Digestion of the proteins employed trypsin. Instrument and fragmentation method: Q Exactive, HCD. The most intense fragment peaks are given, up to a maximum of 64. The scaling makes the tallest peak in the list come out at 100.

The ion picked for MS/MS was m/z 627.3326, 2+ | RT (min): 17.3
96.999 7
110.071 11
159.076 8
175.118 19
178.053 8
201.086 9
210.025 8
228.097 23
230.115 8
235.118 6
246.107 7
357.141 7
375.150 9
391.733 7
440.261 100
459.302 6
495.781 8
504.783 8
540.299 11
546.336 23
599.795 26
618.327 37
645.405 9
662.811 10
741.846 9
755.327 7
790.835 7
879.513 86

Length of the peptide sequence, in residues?
12 residues in total.

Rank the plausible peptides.
SSAEPHVSGVKR 99%

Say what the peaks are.
H immonium 110.071, internal SA 159.076, y1 175.118, internal AE 201.086, b3-H2O 228.097, internal PH 235.118, b3 246.107, b4-H2O 357.141, b4 375.150, y7^2 391.733, y8^2 440.261, y4 459.302, y9-H2O^2 495.781, y9^2 504.783, y10^2 540.299, y5 546.336, p-H2O^2 618.327, y6 645.405, y8 879.513

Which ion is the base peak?
m/z 440.261 represents y8^2, namely the last 8 residues (PHVSGVKR), charge 2+.